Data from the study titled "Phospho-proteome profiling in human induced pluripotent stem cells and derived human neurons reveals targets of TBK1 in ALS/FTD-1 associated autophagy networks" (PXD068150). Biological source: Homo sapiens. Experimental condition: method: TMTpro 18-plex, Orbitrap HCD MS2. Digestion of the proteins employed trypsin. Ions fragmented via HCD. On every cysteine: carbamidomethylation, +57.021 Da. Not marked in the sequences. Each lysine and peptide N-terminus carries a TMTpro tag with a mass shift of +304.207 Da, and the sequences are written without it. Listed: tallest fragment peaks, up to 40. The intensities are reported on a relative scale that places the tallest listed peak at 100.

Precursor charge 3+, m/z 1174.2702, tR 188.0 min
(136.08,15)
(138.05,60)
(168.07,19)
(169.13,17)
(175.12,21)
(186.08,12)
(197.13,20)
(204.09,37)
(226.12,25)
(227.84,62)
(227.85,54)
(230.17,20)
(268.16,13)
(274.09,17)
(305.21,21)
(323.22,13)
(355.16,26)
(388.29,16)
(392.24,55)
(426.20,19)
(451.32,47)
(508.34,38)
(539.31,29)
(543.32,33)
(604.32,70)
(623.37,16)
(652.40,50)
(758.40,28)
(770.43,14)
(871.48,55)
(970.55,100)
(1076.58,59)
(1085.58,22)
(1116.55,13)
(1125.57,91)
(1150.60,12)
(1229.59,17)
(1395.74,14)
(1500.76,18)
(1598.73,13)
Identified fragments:
mz,ion
451.32,y1 +K
508.34,y2 +G
623.37,y3 +D
770.43,y4 +F
1229.59,y8
392.24,b1 +S
604.32,b3 +PD
758.40,b5 +PG
871.48,b6 +I
970.55,b7 +V
1395.74,b11
268.16,int PGI
355.16,int PQE
426.20,int PQEA
305.21,intact tag
Ranking:
1. SPDPGIVPQEAPVGNSLSELSEENFDGK [90%]
PTMs: only the fixed ones
Chemical formula: C141[13C]14H244N34[15N]4O54
Protein: Protein transport protein Sec16A (SEC16A, O15027)
Residues the ladder does not order: P2-D3, P4-G5, P8-A11, P12-L20, S21-N24